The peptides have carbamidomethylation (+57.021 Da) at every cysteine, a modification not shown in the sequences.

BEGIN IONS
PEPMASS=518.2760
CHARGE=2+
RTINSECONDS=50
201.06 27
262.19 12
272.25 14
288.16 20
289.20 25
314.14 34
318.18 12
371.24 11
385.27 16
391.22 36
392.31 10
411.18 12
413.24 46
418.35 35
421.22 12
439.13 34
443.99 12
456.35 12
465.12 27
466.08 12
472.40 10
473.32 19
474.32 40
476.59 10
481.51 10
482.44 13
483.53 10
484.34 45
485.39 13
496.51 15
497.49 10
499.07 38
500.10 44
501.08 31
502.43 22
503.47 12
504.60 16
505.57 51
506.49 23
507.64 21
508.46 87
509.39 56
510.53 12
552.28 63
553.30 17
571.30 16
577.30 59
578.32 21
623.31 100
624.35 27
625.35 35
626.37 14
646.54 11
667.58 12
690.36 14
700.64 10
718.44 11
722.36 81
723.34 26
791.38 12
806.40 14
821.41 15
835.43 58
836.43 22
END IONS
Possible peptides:
- AEIVASFE[+14.0157]R, 90%
Precursor mass error: -2.1 ppm
Intensity explained: 39%
Neutral mass: 1034.537 Da
Order taken from the database: A1-E2, E8-R9
Explained peaks: [(201.06, "b(2)"), (314.14, "b(3)"), (318.18, "y(2)"), (413.24, "b(4)"), (418.35, "y(7)^2+"), (465.12, "y(3)"), (484.34, "b(5)"), (485.39, "b(5) iso1"), (552.28, "y(4)"), (571.30, "b(6)"), (623.31, "y(5)"), (624.35, "y(5) iso1"), (718.44, "b(7)"), (722.36, "y(6)"), (723.34, "y(6) iso1"), (835.43, "y(7)"), (836.43, "y(7) iso1")]

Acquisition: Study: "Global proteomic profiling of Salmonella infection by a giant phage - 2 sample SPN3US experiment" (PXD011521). The enzyme used for digestion was trypsin. Instrument for these spectra: LTQ Orbitrap Velos. Low-resolution MS/MS; allow 0.5 m/z on fragment masses.